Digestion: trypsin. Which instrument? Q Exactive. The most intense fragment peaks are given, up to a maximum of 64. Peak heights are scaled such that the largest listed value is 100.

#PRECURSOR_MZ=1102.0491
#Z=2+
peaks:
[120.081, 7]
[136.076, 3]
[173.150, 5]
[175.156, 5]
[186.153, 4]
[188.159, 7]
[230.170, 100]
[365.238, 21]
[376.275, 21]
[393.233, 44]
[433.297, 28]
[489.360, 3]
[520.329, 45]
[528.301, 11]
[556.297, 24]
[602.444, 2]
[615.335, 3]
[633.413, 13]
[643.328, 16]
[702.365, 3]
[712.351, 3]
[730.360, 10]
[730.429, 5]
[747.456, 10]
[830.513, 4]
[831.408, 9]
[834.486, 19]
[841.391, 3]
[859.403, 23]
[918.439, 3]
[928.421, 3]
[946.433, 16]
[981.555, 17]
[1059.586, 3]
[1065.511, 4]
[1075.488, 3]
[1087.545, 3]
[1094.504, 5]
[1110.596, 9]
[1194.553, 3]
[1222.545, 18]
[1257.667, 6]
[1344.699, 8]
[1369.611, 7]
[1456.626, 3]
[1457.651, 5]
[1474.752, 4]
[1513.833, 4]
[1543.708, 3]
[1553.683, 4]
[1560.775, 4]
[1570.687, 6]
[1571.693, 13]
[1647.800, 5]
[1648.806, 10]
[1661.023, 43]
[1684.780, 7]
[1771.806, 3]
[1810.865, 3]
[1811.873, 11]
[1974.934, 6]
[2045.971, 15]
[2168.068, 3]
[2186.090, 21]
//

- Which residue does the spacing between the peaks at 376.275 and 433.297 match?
  With a residue mass of 57.021, glycine (G) matches the gap of 57.022.

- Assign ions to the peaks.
  376.275,y1+
433.297,y2+
520.329,y3+
633.413,y4+
747.456,y5+
834.486,y6+
981.555,y7+
1110.596,y8+
1257.667,y9+
1344.699,y10+
1560.775,y12+
1647.800,y13+
1810.865,y14+
393.233,b1+
556.297,b2+
643.328,b3+
730.360,b4+
859.403,b5+
946.433,b6+
1222.545,b8+
1369.611,b9+
1570.687,b11+
730.429,y5-NH3+
712.351,b4-H2O+
841.391,b5-H2O+
928.421,b6-H2O+
1075.488,b7-H2O+
365.238,a1+
528.301,a2+
615.335,a3+
702.365,a4+
831.408,a5+
918.439,a6+
1194.553,a8+
120.081,F immonium
136.076,Y immonium
230.170,intact tag

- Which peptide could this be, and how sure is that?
  1. (+229.16)-YYSSESFEFSNISGK(+229.16) | almost certain

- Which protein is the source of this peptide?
  Superantigen-like protein SSL7 (A0A2Z4N9N1), residues 49 to 63; it is shared, with other genes numbering 9.

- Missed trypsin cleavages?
  Count: 0.

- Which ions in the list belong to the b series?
  b1, b2, b3, b4, b5, b6, b8, b9 and b11.